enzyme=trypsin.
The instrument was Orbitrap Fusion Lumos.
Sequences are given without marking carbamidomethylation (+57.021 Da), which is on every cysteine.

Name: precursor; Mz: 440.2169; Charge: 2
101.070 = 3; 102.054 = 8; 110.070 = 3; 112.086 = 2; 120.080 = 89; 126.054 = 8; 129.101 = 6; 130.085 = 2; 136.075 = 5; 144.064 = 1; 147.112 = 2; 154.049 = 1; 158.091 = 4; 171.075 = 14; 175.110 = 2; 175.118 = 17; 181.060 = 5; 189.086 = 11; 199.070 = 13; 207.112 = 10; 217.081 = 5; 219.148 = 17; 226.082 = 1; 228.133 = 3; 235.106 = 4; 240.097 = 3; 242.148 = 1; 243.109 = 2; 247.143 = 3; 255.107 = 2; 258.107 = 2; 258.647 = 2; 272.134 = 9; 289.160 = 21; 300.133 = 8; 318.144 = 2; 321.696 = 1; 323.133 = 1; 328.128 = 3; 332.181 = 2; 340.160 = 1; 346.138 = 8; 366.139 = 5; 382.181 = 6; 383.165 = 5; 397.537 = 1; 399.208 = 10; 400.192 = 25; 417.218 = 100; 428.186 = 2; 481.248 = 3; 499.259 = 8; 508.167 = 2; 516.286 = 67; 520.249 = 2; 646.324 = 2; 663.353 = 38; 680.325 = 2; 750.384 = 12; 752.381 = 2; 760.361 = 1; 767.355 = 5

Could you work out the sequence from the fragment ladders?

Converting the precursor at m/z 440.2169 (2+) to neutral mass gives 878.419 Da.

Take water plus a proton (19.018) as the start and read the y series from the C-terminus:
y1 175.118: +156.100 = R
y2 289.160: +114.042 = N
y3 417.218: +128.058 = Q
y4 516.286: +99.068 = V
y5 663.353: +147.067 = F
y6 750.384: +87.031 = S
Beyond the last y ion, up to the whole peptide (MH+): 129.04 = E

The peptide comes out as ESFVQNR, calculated mass 878.425 Da.

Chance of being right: 99%
Marked peaks: 175.118 y1, 289.160 y2, 417.218 y3, 516.286 y4, 258.647 y4^2+, 663.353 y5, 332.181 y5^2+, 750.384 y6, 217.081 b2, 158.091 y1-17, 272.134 y2-17, 399.208 y3-18, 400.192 y3-17, 499.259 y4-17, 646.324 y5-17, 199.070 b2-18, 346.138 b3-18, 102.054 a1, 189.086 a2, 207.112 internal SF-28, 219.148 internal FV-28, 228.133 internal VQ, 235.106 internal SF, 243.109 internal QN, 247.143 internal FV, 101.070 imm. Q, 112.086 imm. R-17, 120.080 imm. F